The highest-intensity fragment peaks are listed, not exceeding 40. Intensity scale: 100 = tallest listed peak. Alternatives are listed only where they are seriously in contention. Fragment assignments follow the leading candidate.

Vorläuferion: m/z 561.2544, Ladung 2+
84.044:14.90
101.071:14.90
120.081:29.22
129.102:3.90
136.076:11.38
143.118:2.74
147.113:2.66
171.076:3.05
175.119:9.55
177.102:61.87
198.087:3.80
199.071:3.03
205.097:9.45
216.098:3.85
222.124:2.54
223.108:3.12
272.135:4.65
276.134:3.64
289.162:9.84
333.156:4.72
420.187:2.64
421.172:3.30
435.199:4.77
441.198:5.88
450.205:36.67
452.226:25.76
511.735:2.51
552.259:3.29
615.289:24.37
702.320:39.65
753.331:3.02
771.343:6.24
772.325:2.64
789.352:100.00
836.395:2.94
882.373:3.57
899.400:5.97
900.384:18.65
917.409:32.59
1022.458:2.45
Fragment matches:
- 175.119: y1+
- 289.162: y2+
- 452.226: y3+
- 615.289: y4+
- 702.320: y5+
- 789.352: y6+
- 917.409: y7+
- 205.097: b2+
- 333.156: b3+
- 420.187: b4+
- 272.135: y2-NH3+
- 435.199: y3-NH3+
- 771.343: y6-H2O+
- 772.325: y6-NH3+
- 899.400: y7-H2O+
- 900.384: y7-NH3+
- 450.205: y7-H2O++
- 177.102: a2+
- 198.087: internal QS-H2O
- 216.098: internal QS
- 276.134: internal FQ
- 84.044: imm Q-NH3
- 101.071: imm Q
- 120.081: imm F
- 136.076: imm Y
Shortlist: {"GFQSSYYNR": "near certain, 99%"}
Mods: none
Precursor mass error: +0.4 ppm
Backbone bonds with an ion: 7 of 8
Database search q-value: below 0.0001
Protein's organism: Pisum sativum

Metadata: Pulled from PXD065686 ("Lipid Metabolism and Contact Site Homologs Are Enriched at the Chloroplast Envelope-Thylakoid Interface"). The sample is from Lathyrus oleraceus. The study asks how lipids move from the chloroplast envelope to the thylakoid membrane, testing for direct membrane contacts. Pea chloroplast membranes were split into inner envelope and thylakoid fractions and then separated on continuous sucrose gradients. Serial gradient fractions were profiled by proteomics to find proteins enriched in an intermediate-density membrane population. The sample: material: chloroplast membrane fraction; extract: sucrose gradient membrane fraction, in-gel tryptic digest. The digesting enzyme was trypsin. The instrument in this experiment was Orbitrap Eclipse.